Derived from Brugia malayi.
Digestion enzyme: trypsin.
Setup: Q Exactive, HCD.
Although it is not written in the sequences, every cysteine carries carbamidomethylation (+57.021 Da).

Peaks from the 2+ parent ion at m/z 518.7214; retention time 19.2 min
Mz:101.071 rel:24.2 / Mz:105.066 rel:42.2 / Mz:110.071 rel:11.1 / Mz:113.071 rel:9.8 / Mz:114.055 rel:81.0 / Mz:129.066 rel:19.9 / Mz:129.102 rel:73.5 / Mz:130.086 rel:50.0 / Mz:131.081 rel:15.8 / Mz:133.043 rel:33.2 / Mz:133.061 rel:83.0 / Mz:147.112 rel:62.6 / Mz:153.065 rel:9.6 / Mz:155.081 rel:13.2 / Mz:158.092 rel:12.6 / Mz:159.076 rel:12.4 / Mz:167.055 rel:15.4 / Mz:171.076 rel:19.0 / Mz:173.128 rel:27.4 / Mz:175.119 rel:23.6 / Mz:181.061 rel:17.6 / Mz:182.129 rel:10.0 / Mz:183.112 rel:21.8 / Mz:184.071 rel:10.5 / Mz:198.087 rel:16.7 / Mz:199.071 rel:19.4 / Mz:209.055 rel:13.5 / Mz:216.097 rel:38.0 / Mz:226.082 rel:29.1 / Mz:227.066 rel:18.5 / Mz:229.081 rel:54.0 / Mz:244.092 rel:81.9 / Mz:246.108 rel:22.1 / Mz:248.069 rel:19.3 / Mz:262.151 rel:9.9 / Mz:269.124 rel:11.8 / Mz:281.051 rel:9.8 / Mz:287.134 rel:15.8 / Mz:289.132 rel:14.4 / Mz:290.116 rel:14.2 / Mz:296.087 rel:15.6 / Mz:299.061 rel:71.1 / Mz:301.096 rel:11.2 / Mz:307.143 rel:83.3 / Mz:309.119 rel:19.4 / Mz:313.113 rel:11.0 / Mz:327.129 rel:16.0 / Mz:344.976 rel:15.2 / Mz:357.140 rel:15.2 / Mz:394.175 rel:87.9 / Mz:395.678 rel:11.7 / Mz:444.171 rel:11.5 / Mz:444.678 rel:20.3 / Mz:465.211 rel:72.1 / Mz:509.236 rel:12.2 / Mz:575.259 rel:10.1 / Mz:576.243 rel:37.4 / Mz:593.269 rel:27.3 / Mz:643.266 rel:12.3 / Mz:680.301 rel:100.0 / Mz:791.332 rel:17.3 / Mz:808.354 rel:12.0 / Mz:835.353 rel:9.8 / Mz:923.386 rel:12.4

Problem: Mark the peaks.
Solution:
147.112	y1 +K
307.143	y2 +C
394.175	y3 +S
465.211	y4 +A
593.269	y5 +Q
680.301	y6 +S
808.354	y7 +Q
923.386	y8 +D
114.055	b1 +[+42.0106]-A
229.081	b2 +D
357.140	b3 +Q
444.171	b4 +S
643.266	b6 +QA
129.102	y1-H2O
130.086	y1-NH3
289.132	y2-H2O
290.116	y2-NH3
575.259	y5-H2O
576.243	y5-NH3
791.332	y7-NH3
395.678	y7-H2O++
131.081	int(AS-CO)
159.076	int(AS)
198.087	int(QS-H2O)
216.097	int(QS)
244.092	int(DQ)
248.069	int(SC)
269.124	int(SQA-H2O)
287.134	int(SQA)
101.071	imm(Q)
133.043	imm(C(cam))

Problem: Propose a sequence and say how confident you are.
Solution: [+42.0106]-ADQSQASCK
Confidence: 99%